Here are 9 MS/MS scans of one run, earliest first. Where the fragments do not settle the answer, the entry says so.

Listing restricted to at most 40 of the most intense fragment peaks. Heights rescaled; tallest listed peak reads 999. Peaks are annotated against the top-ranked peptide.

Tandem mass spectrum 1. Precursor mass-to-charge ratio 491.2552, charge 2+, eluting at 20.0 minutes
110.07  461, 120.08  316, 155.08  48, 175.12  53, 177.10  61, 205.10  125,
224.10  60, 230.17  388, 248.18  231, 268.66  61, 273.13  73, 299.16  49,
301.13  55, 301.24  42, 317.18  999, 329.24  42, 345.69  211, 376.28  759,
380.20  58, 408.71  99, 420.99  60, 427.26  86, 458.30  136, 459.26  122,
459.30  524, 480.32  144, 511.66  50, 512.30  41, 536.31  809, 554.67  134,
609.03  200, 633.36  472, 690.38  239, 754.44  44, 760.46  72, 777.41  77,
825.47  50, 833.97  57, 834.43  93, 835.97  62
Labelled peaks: 376.28 y1 +K[+229.1629] | 536.31 y2 +C[+57.0215] | 633.36 y3 +P | 690.38 y4 +G | 345.69 y4^2+ | 777.41 y5 +S | 834.43 y6 +G | 205.10 b2 +FG | 380.20 y5-H2O^2+ | 408.71 y6-H2O^2+ | 177.10 a2 | 155.08 GP internal | 120.08 imm F | 230.17 tag ion
Best match: FGSGPC[+57.0215]K[+229.1629]
Probability: 0.99
Alternative assignments: none found
Modified residues: carbamidomethylation on C6 and a TMT 6/10/11-plex tag on K7; Monoisotopic mass: 980.4952 Da; Source protein: Adipocyte plasma membrane-associated protein (APMAP, A0ABI7VY13)

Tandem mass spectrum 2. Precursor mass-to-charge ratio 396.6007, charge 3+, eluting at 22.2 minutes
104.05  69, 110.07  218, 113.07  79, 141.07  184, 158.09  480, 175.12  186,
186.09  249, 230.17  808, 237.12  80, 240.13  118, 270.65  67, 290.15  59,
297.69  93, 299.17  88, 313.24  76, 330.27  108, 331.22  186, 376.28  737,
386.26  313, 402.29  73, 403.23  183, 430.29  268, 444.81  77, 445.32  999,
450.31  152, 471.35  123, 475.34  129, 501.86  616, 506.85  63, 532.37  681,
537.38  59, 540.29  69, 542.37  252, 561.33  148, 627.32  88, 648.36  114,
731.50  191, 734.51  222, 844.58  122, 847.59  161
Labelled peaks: 376.28 y1 +K[+229.1629] | 475.34 y2 +V | 532.37 y3 +G | 445.32 y4^2+ +K[+229.1629] | 501.86 y5^2+ +L | 537.38 y6^2+ +A | 186.09 b2 +NA | 299.17 b3 +L | 158.09 a2 | 471.35 LK[+229.1629] internal | 230.17 tag ion
Best match: NALK[+229.1629]GVK[+229.1629]
Probability: 0.99
Alternative assignments: none found
Modified residues: a TMT 6/10/11-plex tag on K4 and a TMT 6/10/11-plex tag on K7; Monoisotopic mass: 1186.7803 Da; Source protein: Clusterin (CLU, A0ABI7ZKA1)

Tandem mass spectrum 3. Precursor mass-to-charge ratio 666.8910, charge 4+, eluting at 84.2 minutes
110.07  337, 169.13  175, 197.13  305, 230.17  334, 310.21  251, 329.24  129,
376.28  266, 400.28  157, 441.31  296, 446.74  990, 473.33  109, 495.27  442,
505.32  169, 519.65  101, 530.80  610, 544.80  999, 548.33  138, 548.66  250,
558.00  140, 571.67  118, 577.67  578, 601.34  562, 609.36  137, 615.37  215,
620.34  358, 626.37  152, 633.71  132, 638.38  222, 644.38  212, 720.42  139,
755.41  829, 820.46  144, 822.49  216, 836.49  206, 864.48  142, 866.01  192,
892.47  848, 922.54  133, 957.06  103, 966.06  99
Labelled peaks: 376.28 y1 +K[+229.1629] | 505.32 y2 +E | 620.34 y3 +D | 820.46 y5 +SI | 519.65 b7^3+ | 822.49 b8^2+ +S | 548.66 b8^3+ | 866.01 b9^2+ +S | 577.67 b9^3+ | 922.54 b10^2+ +L | 615.37 b10^3+ | 966.06 b11^2+ +S | 644.38 b11^3+ | 720.42 b13^3+ +ID | 957.06 b11-H2O^2+ | 230.17 tag ion
Best match: [+229.1629]-EK[+229.1629]EK[+229.1629]APWSSLSIDEK[+229.1629] via the M+1 peak
Probability: 0.99
Alternative assignments: none found
Modified residues: a TMT 6/10/11-plex tag on the N-terminus, a TMT 6/10/11-plex tag on K2, a TMT 6/10/11-plex tag on K4 and a TMT 6/10/11-plex tag on K15; Monoisotopic mass: 2662.5353 Da; Source protein: Cytochrome c oxidase subunit 4 (COX4I1, A0ABI7WGZ5)

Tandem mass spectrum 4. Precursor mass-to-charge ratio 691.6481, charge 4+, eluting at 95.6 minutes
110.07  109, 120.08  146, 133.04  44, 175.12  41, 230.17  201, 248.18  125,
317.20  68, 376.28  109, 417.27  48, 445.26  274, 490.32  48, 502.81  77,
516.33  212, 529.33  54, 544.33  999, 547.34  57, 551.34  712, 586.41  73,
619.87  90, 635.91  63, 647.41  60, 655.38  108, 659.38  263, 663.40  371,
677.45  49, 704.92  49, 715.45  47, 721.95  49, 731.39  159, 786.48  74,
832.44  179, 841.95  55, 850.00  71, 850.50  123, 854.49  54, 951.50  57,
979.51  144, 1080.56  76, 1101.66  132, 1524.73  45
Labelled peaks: 376.28 y1 +K[+229.1629] | 490.32 y2 +N | 547.34 y3 +G | 951.50 y7 | 635.91 b7^2+ | 721.95 b9^2+ +TA | 786.48 b10^2+ +E | 850.50 b11^2+ +Q | 230.17 tag ion
Best match: [+229.1629]-KIDVLK[+229.1629]DTAEQISSETGNK[+229.1629]
Probability: 0.55
Alternative assignments: K[+229.1629]IDVLK[+229.1629]DTAEQISSETGNK[+229.1629] (confidence 0.35)
The peaks do not settle the modification site.
Source protein: 2,4-dienoyl-CoA reductase 1 (NADK, A0ABI7YMC4)

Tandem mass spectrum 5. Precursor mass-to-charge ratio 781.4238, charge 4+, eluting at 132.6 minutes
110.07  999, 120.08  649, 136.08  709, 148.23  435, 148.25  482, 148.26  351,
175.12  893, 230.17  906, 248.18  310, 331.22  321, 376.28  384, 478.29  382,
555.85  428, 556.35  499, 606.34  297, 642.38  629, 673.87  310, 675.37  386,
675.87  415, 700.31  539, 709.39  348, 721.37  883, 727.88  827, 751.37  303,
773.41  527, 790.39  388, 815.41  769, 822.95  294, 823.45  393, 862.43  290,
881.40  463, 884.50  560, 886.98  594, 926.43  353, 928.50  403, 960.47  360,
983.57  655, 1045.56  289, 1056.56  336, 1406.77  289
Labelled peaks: 175.12 y1 +R | 815.41 y6 | 928.50 y7 +L | 1056.56 y8 +Q | 675.37 y11^2+ +PPV | 642.38 b5 | 884.50 b7 +LE | 983.57 b8 +V | 673.87 b11^2+ +PEH | 709.39 b12^2+ +A | 773.41 b13^2+ +Q | 822.95 b14^2+ +V | 886.98 b15^2+ +Q | 110.07 imm H | 120.08 imm F | 230.17 tag ion | 675.87 y11^2+ M+1 | 823.45 b14^2+ M+1
Best match: [+229.1629]-GLGGQLEVPEHAQVQPPVQLQDLFHR via the M+1 peak
Probability: 0.90
Alternative assignments: none found
Modified residues: a TMT 6/10/11-plex tag on the N-terminus; Monoisotopic mass: 3120.6672 Da; Source protein: BEACH domain-containing protein (WDR81, A0ABI8AJJ9)

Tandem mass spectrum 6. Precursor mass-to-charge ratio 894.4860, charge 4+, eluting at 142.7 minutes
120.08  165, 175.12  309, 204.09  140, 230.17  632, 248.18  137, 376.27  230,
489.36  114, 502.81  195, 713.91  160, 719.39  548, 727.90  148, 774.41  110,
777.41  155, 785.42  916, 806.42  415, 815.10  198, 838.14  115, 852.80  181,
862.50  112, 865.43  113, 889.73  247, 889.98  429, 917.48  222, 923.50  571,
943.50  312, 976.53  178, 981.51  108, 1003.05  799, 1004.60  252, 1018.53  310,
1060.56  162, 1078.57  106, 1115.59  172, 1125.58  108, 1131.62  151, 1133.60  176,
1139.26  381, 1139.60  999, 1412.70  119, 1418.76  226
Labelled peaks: 175.12 y1 +R | 917.48 y8 | 1018.53 y9 +T | 1131.62 y10 +L | 1418.76 y13 +SSL | 1003.05 y16^2+ +NK[+229.1629]D | 1060.56 y17^2+ +N[+0.9840] | 923.50 y20^3+ +YQK[+229.1629] | 806.42 b5 | 727.90 b8^2+ +YQK[+229.1629] | 785.42 b9^2+ +N[+0.9840] | 1078.57 b12^2+ +NK[+229.1629]D | 719.39 b12^3+ | 777.41 b14^3+ +SS | 815.10 b15^3+ +L | 852.80 b16^3+ +L | 943.50 b19^3+ +TGN | 976.53 b20^3+ +V | 889.73 prec-H2O^4+ | 889.98 prec-NH3^4+ | 120.08 imm F | 230.17 tag ion
Best match: [+229.1629]-NSLFDYQK[+229.1629]N[+0.9840]NK[+229.1629]DSSLLTGNVMELVR via the M+1 peak
Probability: 0.90
Alternative assignments: none found
Modified residues: a TMT 6/10/11-plex tag on the N-terminus, a TMT 6/10/11-plex tag on K8, deamidation on N9 and a TMT 6/10/11-plex tag on K11; Monoisotopic mass: 3572.9117 Da; Source protein: Fibrinogen alpha chain (FGA, A0ABI7Z0H7)

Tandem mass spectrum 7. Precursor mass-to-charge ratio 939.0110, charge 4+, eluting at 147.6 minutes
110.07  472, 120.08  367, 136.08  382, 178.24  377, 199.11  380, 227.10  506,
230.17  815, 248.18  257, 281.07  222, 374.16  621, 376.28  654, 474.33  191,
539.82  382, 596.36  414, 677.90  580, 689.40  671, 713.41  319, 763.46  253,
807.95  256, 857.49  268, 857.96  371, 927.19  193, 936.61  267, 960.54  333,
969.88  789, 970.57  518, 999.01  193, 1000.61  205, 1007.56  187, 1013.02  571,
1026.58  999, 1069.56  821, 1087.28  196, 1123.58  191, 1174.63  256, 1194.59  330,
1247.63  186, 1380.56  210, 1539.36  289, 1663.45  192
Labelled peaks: 376.28 y1 +K[+229.1629] | 689.40 y4 +PTD | 970.57 y7 +PAI | 807.95 y13^2+ | 857.96 b13^2+ | 1013.02 b15^2+ +YF | 1069.56 b16^2+ +L | 1174.63 b18^2+ +PL | 110.07 imm H | 120.08 imm F | 136.08 imm Y | 230.17 tag ion
Best match: [+229.1629]-LLEQC[+57.0215]LRDEASGLYFLPLPEHAPAIPTDK[+229.1629] via the M+1 peak
Probability: 0.90
Alternative assignments: none found
Modified residues: a TMT 6/10/11-plex tag on the N-terminus, carbamidomethylation on C5 and a TMT 6/10/11-plex tag on K29; Monoisotopic mass: 3751.0061 Da; Source protein: Epiplakin 1 (EPPK1, A0ABI7VST6)

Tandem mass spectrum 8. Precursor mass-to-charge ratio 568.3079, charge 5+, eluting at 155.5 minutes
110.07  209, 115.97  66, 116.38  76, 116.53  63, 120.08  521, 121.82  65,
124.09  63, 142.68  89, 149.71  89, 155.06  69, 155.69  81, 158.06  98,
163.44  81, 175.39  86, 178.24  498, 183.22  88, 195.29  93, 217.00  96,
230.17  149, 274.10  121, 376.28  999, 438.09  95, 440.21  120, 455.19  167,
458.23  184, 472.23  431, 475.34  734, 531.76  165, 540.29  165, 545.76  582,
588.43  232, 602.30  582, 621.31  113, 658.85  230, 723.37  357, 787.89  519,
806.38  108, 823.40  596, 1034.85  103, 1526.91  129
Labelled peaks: 376.28 y1 +K[+229.1629] | 475.34 y2 +V | 588.43 y3 +L | 621.31 b3 +[+229.1629]-EFN[+0.9840] | 806.38 b5 +GQ | 472.23 b6^2+ +H | 545.76 b7^2+ +F | 602.30 b8^2+ +I | 658.85 b9^2+ +L | 723.37 b10^2+ +E | 787.89 b11^2+ +E | 823.40 b12^2+ +A | 274.10 TGD internal | 110.07 imm H | 120.08 imm F | 230.17 tag ion
Best match: [+229.1629]-EFN[+0.9840]GQHFILEEAITGDFALVK[+229.1629]
Probability: 0.95
Alternative assignments: none found
Modified residues: a TMT 6/10/11-plex tag on the N-terminus, deamidation on N3 and a TMT 6/10/11-plex tag on K21; Monoisotopic mass: 2836.5053 Da; Source protein: Succinyl-CoA:3-ketoacid-coenzyme A transferase (OXCT1, A0ABI7Z1F6)

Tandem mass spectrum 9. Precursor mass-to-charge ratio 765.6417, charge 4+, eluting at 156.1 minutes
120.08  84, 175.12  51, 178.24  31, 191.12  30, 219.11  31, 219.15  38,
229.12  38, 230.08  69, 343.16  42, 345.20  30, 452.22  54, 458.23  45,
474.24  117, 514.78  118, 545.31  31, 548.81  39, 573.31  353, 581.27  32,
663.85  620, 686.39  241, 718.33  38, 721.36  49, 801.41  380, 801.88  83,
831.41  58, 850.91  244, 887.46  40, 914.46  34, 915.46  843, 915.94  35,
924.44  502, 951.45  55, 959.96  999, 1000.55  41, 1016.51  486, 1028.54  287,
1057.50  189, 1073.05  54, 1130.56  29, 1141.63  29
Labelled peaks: 175.12 y1 +R | 452.22 y4 +GYG | 721.36 y7 +TPA | 914.46 y10-H2O | 120.08 imm F | 915.46 y10-H2O M+1
Best match: [+229.1629]-TERFGQGGAGPVGGQGPRGMGPGTPAGYGR via the M+1 peak
Probability: 0.35
Alternative assignments: none found

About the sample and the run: The sample was prepared from Felis catus. Recorded for this sample: material: kidney medulla. The protease used was trypsin. Analysis was carried out on Orbitrap Fusion Lumos.